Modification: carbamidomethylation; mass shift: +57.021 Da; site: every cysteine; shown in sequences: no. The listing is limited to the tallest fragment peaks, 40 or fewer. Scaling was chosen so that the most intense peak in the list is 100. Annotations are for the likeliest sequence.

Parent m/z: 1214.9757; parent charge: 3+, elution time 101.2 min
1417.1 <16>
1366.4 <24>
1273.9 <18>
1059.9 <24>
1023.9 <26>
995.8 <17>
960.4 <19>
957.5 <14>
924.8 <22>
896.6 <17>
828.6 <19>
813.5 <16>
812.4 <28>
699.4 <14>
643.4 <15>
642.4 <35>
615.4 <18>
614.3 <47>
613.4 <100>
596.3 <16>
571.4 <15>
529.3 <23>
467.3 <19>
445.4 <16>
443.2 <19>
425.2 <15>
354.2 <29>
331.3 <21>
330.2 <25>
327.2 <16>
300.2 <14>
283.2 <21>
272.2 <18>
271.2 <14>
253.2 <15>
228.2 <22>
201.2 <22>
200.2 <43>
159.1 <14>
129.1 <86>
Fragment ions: 331.3 y3 +AIK, 445.4 y4 +N, 613.4 y6 +PA, 828.6 y8 +SQ, 995.8 y20++, 1059.9 y22++ +GA, 200.2 b2 +AK, 271.2 b3 +A, 529.3 b5 +EE, 642.4 b6 +L, 699.4 b7 +G, 812.4 b8 +L, 924.8 b18++, 1023.9 b20++ +VV, 129.1 y1-H2O, 596.3 y6-NH3, 253.2 b3-H2O, 159.1 imm. W, 614.3 y6 iso1, 643.4 b6 iso1, 813.5 b8 iso1
Peptide: AKAEELGLTWLAEIGAHGVVAGPDSTLQSQPANAIK
Probability: 90%
Also possible: none
PTMs: none; Precursor mass error: -0.0 ppm; Cleavages seen: 14 of 35; From protein: Probable acetyl-CoA acetyltransferase (MSMEG_4920, A0R1Y7); Taxon: Mycolicibacterium smegmatis; Measured neutral mass: 3641.905 Da

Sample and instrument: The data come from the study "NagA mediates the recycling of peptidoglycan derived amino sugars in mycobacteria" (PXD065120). Sample organism: Mycolicibacterium smegmatis. Sample details: material: whole cells; medium: Middlebrook 7H9; time: mid-exponential phase (OD600 0.8); genotype: wild type. Peptides were produced with trypsin as the protease. Spectra were acquired on Orbitrap Fusion. Fragment m/z values are accurate only to about 0.5.